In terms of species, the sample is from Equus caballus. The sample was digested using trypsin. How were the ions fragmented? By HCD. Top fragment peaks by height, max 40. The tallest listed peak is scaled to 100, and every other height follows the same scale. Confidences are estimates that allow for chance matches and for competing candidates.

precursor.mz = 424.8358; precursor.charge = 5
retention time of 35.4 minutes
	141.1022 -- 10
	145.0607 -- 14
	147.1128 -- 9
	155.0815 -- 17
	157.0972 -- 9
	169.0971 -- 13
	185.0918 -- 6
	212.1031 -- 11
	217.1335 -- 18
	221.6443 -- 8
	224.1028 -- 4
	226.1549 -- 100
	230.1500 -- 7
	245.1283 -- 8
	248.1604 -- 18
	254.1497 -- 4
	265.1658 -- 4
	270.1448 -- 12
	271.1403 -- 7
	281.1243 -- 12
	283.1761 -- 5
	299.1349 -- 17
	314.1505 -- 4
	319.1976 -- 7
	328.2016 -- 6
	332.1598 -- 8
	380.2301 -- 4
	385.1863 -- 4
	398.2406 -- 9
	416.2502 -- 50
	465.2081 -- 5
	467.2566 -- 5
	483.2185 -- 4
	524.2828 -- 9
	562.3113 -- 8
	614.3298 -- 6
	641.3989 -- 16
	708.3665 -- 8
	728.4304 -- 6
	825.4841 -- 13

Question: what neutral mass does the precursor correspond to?
That works out to 2119.143 Da: (m/z − 1.00728) × 5.

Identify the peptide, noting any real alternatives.
  SGPKPFSAPKPGGSPSPKPATK (near certain)

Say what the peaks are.
416.2502 y4, 248.1604 y2, 299.1349 internal PGGS, 641.3989 y6, 145.0607 b2, 825.4841 y8, 270.1448 internal PAT, 212.1031 internal PGG, 147.1128 y1, 398.2406 y4-H2O, 524.2828 internal PKPGGS, 562.3113 y12++, 332.1598 internal PFS, 230.1500 y2-H2O, 319.1976 y3, 614.3298 b6, 728.4304 y7, 283.1761 internal GPK, 467.2566 b5, 483.2185 internal PGGSPS, 314.1505 internal PFS-H2O, 224.1028 b3-H2O, 380.2301 internal GPKP